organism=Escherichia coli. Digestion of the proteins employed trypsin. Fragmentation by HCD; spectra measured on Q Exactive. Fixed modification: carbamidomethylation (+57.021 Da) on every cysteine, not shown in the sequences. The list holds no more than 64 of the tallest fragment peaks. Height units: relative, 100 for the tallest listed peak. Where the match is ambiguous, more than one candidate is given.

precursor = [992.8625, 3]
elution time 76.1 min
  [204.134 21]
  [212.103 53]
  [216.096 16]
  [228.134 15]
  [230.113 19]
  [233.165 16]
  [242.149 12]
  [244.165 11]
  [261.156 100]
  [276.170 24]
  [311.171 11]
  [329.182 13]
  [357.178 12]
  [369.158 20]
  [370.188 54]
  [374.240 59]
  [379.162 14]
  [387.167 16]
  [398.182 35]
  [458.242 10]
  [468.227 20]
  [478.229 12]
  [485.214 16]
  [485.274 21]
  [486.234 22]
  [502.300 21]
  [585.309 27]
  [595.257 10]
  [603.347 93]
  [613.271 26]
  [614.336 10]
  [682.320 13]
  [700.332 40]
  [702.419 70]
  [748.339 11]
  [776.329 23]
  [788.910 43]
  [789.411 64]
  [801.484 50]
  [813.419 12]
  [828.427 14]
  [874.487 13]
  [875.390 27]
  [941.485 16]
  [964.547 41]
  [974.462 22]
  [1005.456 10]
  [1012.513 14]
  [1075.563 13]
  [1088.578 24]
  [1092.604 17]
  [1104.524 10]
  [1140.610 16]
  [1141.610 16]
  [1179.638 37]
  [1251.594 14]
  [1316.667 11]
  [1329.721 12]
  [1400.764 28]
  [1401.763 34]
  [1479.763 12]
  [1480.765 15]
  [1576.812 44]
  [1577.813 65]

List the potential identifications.
LFKPGMTVVDLGAAPGGWSQYVVTQIGGK - 99%

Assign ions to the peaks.
y2 204.13
int(PGG) 212.10
int(SQ) 216.10
int(IGG) 228.13
int(TQ) 230.11
a2 233.17
int(QI) 242.15
int(FK) 276.17
int(VTQ-H2O) 311.17
int(VTQ) 329.18
int(DLGA) 357.18
y4 374.24
int(SQY) 379.16
int(PGMT) 387.17
int(PGGW) 398.18
int(SQYV) 478.23
int(PGGWS) 485.21
y5-NH3 485.27
y5 502.30
int(PGMTVV) 585.31
y6 603.35
int(PGGWSQ) 613.27
y7 702.42
y15(2+) 788.91
y15(2+) M+1 789.41
y8 801.48
b8 874.49
y9 964.55
b10 1088.58
y10 1092.60
y11 1179.64
b13 1329.72
b14 1400.76
b14 M+1 1401.76
y14 1479.76
y14 M+1 1480.77
y15 1576.81
y15 M+1 1577.81

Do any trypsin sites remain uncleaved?
No, none.